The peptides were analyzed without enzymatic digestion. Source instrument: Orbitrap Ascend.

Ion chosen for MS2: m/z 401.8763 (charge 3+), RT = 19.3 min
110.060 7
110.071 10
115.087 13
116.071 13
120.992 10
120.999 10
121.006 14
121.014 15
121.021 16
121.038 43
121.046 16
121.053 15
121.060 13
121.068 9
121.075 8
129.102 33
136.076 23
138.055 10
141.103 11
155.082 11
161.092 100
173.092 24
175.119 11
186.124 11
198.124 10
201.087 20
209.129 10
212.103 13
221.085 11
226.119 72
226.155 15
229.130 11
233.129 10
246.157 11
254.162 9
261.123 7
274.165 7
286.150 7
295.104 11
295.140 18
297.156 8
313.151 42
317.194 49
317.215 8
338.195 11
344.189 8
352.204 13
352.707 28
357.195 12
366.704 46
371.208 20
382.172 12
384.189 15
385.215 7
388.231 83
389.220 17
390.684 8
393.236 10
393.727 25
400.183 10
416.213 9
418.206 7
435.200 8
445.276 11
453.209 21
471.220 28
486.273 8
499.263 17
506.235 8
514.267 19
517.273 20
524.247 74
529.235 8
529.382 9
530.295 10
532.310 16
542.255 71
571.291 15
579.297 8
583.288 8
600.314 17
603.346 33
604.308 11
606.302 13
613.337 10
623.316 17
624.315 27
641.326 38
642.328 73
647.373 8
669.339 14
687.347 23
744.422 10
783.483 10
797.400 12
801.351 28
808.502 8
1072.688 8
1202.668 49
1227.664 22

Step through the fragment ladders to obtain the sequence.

The precursor, m/z 401.8763 with charge state 3+, has neutral mass 1202.607 Da.

y ladder, read from the C-terminal end, beginning with water plus a proton (19.018):
y2 246.157: +227.139 = a gap consistent with A + R, or L/I + N, or Q + V
y3 317.194: +71.037 = A
y4 388.231: +71.037 = A
y5 517.273: +129.042 = E
y6 604.308: +87.035 = S
Subtract the last y ion from the whole peptide (MH+): 599.31 = a gap, not read here

b series, N-terminal residue first, counted from a proton (1.007):
b2 226.155: +225.148 = a gap consistent with K + P
b3 389.220: +163.065 = Y
b4 486.273: +97.053 = P
b5 600.314: +114.041 = N
b6 687.347: +87.033 = S

Combined: <225.148>YPNSEAA<227.139>. These steps give only the mass of each gap.

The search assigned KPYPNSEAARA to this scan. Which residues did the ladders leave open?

KP weighs 225.148, for the gap of 225.148.
RA weighs 227.138, for the gap of 227.139.
The peptide's calculated mass is 1202.604 Da.

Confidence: 0.99
Ions assigned:
246.157 y2
317.194 y3
388.231 y4
517.273 y5
604.308 y6
226.155 b2
389.220 b3
486.273 b4
600.314 b5
687.347 b6
229.130 y2-NH3
499.263 y5-H2O
797.400 y8-H2O
209.129 b2-NH3
371.208 b3-H2O
583.288 b5-NH3
669.339 b6-H2O
400.183 b7-NH3++
471.220 b9-NH3++
136.076 Imm-Y